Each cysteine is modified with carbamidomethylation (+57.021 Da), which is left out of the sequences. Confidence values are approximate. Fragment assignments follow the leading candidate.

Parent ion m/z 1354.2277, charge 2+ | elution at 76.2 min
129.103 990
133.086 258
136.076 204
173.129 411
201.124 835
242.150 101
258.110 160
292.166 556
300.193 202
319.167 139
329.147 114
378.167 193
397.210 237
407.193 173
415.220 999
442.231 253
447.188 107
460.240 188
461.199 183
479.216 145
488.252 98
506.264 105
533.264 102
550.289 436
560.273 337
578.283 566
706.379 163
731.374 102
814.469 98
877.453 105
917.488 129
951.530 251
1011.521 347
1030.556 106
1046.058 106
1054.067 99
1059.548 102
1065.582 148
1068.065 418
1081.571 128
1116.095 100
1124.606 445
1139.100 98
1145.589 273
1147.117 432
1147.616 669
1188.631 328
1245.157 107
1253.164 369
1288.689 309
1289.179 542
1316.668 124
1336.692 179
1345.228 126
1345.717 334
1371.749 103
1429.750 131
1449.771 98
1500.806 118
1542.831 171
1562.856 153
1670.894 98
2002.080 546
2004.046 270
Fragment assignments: 136.076 is Imm-Y, 173.129 is a2, 201.124 is b2, 242.150 is internal QL, 258.110 is internal EQ, 292.166 is internal YK, 300.193 is b3, 329.147 is internal QEA, 378.167 is internal VDY, 397.210 is b4-H2O, 407.193 is internal DYK, 415.220 is b4, 442.231 is y4-H2O, 460.240 is y4, 506.264 is internal VDYK, 550.289 is a5, 560.273 is b5-H2O, 578.283 is b5, 706.379 is b6, 814.469 is y7, 951.530 is y8, 1011.521 is b17^2, 1030.556 is b9, 1059.548 is b18-NH3^2, 1065.582 is y18^2, 1068.065 is b18^2, 1116.095 is b19-NH3^2, 1124.606 is b19^2, 1145.589 is b10, 1147.117 is y19^2, 1147.616 is y19^2+i, 1188.631 is b20^2, 1245.157 is y21-H2O^2, 1253.164 is b21^2, 1288.689 is b22^2, 1336.692 is y11, 1345.228 is parent-H2O^2, 1345.717 is parent-NH3^2, 1371.749 is b12, 1449.771 is y12, 1500.806 is b13, 1562.856 is y13, 2002.080 is y17, 2004.046 is b17-H2O
Possible identities: {"SIVDYKPNLDLLEQQHQLIQEAL": 0.99}
Chemical formula: C121H195N31O39 | Monoisotopic mass: 2706.4228 Da | Error: +6.6 ppm | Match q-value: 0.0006 | Taxon: Homo sapiens | Measured neutral mass: 2706.441 Da | Peptide ends: one end was not made by the enzyme

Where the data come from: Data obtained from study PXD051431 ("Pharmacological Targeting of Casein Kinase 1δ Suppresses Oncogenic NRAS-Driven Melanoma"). Sample from Homo sapiens. Sample details: strain: SK-MEL-103; material: cells; treatment: bait: FLAG-S-NRAS Q61R; extract: tandem affinity purification (anti-FLAG then S-protein). The proteins had been digested by trypsin. Mass spectrometer: Q Exactive. Fragmentation method: HCD.